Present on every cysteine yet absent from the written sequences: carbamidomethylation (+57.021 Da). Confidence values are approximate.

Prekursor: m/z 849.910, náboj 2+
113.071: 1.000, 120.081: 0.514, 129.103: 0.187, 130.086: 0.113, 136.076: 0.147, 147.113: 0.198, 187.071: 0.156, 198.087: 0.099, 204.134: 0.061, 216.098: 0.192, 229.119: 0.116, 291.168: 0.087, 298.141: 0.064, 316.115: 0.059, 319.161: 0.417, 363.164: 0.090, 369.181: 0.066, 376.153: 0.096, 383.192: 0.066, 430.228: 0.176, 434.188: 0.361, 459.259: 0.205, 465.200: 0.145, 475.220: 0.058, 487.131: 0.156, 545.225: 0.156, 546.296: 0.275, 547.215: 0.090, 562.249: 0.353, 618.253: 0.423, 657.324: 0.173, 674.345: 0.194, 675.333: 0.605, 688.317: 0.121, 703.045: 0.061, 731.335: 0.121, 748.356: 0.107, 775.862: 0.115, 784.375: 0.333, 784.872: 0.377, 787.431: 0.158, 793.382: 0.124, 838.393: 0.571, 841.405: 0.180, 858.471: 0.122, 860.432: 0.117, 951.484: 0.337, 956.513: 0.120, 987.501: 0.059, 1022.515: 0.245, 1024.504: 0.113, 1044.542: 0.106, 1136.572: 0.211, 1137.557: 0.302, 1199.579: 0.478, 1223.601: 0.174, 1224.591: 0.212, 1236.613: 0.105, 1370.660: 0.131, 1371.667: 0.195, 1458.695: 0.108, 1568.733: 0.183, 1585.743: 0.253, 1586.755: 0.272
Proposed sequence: [Acetyl]-AQSFSNALYLQDGDK
Confidence: good, 90%
Modifications: acetylation on the N-terminus | Formula: C74H111N19O27 | Explained intensity: 54% | Bonds covered: 12 of 14 | Neutral mass: 1697.805 Da
Peak assignments: 675.333 y6, 838.393 y7, 120.081 imm(F), 319.161 y3, 784.872 y14-17(2+), 434.188 y4, 562.249 y5, 951.484 y8, 784.375 y14-18(2+), 1137.557 b10, 1586.755 y14 iso1, 1585.743 y14, 1022.515 y9, 1136.572 y10, 147.113 y1, 1371.667 y12 iso1, 216.098 int QS, 129.103 y1-18, 1568.733 y14-17, 1223.601 y11, 657.324 y6-18, 136.076 imm(Y), 1370.660 y12, 793.382 y14(2+), 130.086 y1-17, 198.087 int QS-18, 363.164 int QSF

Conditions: Species of origin: Homo sapiens. Method used for fragmentation: HCD.